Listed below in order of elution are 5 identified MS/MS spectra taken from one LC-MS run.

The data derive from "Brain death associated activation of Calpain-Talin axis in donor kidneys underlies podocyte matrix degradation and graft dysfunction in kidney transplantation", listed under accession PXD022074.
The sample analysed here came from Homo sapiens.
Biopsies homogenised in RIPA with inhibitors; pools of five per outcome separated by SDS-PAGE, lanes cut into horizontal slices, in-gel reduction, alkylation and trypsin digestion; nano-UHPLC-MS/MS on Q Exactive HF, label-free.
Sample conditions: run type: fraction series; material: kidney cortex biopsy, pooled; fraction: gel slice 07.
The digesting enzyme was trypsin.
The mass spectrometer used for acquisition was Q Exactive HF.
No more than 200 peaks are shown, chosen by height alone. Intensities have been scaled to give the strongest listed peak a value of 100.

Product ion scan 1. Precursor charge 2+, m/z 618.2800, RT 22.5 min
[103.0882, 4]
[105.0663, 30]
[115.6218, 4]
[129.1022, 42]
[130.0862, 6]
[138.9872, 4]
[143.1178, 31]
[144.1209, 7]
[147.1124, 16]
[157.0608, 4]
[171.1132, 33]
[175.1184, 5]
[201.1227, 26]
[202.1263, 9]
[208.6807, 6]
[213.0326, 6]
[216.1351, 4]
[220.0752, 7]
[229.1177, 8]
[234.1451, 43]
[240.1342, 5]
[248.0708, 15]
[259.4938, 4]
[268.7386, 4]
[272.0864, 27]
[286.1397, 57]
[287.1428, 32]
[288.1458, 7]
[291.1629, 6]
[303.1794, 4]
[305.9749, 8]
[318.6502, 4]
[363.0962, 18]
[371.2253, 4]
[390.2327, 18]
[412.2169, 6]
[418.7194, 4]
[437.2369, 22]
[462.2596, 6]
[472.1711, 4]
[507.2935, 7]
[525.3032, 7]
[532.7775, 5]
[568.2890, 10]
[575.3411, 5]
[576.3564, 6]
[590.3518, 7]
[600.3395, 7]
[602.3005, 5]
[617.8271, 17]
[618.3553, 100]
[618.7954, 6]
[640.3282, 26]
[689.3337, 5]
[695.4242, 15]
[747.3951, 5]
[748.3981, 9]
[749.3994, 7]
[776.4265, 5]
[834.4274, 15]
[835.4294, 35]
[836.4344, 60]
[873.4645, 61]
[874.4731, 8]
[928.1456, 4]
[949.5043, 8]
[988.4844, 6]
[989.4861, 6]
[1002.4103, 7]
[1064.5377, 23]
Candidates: {"SC[+57.0215]DPGEKLDSK": "99%"}
Error: -3.7 ppm
Explained intensity: 31%
Protein's organism: Homo sapiens
Residues the ladder does not order: S1-C2, G5-E6, L8-D9
Ions assigned: 129.1022 [y1-H2O], 130.0862 [y1-NH3], 147.1124 [y1], 216.1351 [y2-H2O], 220.0752 [a2], 234.1451 [y2], 248.0708 [b2], 363.0962 [b3], 371.2253 [EKL internal], 412.2169 [PGEK internal], 437.2369 [y8^2+], 462.2596 [y4], 525.3032 [PGEKL internal], 590.3518 [y5], 640.3282 [PGEKLD internal], 776.4265 [y7], 873.4645 [y8], 874.4731 [y8 M+1], 988.4844 [y9], 989.4861 [y9 M+1], 1002.4103 [b9]

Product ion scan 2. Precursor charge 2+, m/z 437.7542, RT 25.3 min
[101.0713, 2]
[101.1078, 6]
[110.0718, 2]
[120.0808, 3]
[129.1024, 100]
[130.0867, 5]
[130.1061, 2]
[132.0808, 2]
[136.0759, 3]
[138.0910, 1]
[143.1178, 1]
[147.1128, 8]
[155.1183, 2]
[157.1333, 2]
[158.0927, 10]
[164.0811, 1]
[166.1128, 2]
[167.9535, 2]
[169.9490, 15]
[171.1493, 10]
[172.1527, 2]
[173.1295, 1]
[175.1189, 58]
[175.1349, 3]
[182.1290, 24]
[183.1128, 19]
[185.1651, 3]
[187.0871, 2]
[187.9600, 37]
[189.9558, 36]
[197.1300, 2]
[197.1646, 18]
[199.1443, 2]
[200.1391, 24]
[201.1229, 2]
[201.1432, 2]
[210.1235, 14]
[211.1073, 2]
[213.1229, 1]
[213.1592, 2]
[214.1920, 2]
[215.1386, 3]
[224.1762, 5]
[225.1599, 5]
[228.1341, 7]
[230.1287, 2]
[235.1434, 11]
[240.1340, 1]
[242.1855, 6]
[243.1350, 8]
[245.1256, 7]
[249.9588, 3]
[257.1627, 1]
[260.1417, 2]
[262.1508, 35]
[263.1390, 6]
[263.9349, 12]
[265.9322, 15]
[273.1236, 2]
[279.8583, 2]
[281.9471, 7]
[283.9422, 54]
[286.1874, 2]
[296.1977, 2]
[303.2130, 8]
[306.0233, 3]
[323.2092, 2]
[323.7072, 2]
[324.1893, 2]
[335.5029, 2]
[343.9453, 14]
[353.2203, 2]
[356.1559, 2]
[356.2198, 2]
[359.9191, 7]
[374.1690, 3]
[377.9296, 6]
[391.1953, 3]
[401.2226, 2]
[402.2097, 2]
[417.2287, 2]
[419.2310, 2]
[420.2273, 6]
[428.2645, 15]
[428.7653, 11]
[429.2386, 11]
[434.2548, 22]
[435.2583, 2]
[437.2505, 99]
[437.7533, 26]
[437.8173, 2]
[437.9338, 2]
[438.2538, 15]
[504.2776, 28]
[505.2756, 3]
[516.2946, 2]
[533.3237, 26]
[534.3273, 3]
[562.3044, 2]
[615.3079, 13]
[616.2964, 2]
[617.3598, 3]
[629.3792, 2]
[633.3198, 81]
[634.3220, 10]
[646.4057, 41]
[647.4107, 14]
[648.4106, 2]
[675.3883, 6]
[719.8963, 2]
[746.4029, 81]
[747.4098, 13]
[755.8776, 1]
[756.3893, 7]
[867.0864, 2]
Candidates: {"KLELESR": "99%"}
Error: +2.1 ppm
Explained intensity: 34%
Residues the ladder does not order: none
Ions assigned: 101.1078 [a1], 158.0927 [y1-NH3], 175.1189 [y1], 214.1920 [a2], 224.1762 [b2-H2O], 225.1599 [b2-NH3], 242.1855 [b2], 245.1256 [y2-NH3], 262.1508 [y2], 353.2203 [b3-H2O], 356.2198 [LEL internal], 374.1690 [y3-NH3], 391.1953 [y3], 429.2386 [p-NH3^2+], 437.7533 [p^2+], 438.2538 [p^2+ M+1], 504.2776 [y4], 615.3079 [y5-H2O], 616.2964 [y5-NH3], 633.3198 [y5], 634.3220 [y5 M+1], 746.4029 [y6], 747.4098 [y6 M+1]

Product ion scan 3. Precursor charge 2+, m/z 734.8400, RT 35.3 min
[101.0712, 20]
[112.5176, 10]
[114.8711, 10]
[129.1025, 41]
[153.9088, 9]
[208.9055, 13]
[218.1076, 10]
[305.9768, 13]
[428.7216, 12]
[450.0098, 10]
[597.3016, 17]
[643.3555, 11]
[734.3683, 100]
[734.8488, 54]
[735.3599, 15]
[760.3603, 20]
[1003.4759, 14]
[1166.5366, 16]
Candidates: {"SSQYDKYFTSSR": "90%"}
Error: +1.6 ppm
Explained intensity: 22%
Protein's organism: Homo sapiens
Residues the ladder does not order: S1-Q3, D5-K6, F8-R12
Ions assigned: 101.0712 [Imm-Q], 597.3016 [y5], 760.3603 [y6], 1003.4759 [y8], 1166.5366 [y9]

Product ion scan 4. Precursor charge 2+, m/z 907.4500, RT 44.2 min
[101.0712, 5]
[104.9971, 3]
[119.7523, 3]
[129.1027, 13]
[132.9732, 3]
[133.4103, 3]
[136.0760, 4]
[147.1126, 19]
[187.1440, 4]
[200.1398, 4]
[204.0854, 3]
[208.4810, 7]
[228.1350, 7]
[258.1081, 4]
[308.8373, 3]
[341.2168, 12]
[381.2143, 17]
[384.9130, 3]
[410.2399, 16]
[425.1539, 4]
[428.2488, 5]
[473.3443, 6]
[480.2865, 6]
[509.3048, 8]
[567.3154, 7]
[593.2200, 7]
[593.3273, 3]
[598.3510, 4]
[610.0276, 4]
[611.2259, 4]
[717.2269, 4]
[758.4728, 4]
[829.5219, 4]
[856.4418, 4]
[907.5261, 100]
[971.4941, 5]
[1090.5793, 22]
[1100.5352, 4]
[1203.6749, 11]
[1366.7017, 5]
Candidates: {"SDSGTYIC[+57.0215]TAGIDKVVK": "90%"}
Error: -4.0 ppm
Explained intensity: 27%
Protein's organism: Homo sapiens
Residues the ladder does not order: S1-Y6, C8-T9, G11-D13, K14-V16
Ions assigned: 129.1027 [y1-H2O], 136.0760 [Imm-Y], 147.1126 [y1], 473.3443 [y4], 593.2200 [b6-H2O], 593.3273 [y11-H2O^2+], 611.2259 [b6], 758.4728 [y7], 829.5219 [y8], 1090.5793 [y10], 1203.6749 [y11]

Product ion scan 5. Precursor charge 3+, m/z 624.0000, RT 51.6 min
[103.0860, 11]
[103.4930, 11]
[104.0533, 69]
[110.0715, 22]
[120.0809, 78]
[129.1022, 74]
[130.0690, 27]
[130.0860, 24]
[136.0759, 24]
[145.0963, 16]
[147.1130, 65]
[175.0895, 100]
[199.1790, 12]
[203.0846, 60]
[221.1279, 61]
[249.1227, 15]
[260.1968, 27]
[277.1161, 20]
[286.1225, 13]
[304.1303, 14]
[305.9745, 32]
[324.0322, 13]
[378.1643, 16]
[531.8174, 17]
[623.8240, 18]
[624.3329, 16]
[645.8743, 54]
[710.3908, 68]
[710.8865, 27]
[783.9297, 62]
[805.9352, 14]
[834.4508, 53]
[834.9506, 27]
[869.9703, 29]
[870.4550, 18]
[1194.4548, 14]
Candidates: {"MATFEIDEKRFEIIK": "99%"}
Error: +4.0 ppm
Explained intensity: 80%
Protein's organism: Homo sapiens
Residues the ladder does not order: I6-D7, E8-I13
Ions assigned: 104.0533 [Imm-M], 120.0809 [Imm-F], 129.1022 [y1-H2O], 130.0860 [y1-NH3], 147.1130 [y1], 175.0895 [a2], 203.0846 [b2], 221.1279 [TF-CO internal], 249.1227 [TF internal], 260.1968 [y2], 277.1161 [FE internal], 286.1225 [b3-H2O], 304.1303 [b3], 378.1643 [TFE internal], 531.8174 [y8^2+], 645.8743 [y10^2+], 710.3908 [y11^2+], 710.8865 [y11^2+ M+1], 783.9297 [y12^2+], 834.4508 [y13^2+], 834.9506 [y13^2+ M+1], 869.9703 [y14^2+]